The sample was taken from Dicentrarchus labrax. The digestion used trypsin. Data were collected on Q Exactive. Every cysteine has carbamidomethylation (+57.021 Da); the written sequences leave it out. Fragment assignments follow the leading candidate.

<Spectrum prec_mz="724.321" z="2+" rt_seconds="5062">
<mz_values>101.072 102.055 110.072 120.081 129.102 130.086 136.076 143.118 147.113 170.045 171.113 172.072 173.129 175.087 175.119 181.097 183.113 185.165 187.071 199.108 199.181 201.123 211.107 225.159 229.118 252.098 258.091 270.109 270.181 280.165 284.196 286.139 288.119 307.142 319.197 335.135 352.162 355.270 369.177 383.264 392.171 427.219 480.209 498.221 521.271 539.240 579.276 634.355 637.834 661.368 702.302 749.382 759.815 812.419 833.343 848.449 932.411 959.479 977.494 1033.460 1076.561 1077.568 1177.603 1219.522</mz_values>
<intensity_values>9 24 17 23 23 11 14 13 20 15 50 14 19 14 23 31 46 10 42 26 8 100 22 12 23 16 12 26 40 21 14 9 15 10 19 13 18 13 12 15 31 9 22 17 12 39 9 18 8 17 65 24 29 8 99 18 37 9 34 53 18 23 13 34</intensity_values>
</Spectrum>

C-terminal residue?
Arginine, written R.

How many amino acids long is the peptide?
The peptide has 12 residues.

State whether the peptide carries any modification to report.
None to report.

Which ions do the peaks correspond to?
m/z 175.12: y1 +R
m/z 392.17: y3 +GC
m/z 539.24: y4 +F
m/z 702.30: y5 +Y
m/z 833.34: y6 +M
m/z 932.41: y7 +V
m/z 1033.46: y8 +T
m/z 1219.52: y10 +GE
m/z 229.12: b2 +EV
m/z 286.14: b3 +G
m/z 211.11: b2-H2O
m/z 498.22: b5-H2O
m/z 102.06: a1
m/z 201.12: a2
m/z 187.07: internal-GE
m/z 270.11: internal-GET-H2O
m/z 288.12: internal-GET
m/z 120.08: F immonium
m/z 136.08: Y immonium

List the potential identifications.
EVGETVMYFGCR - very high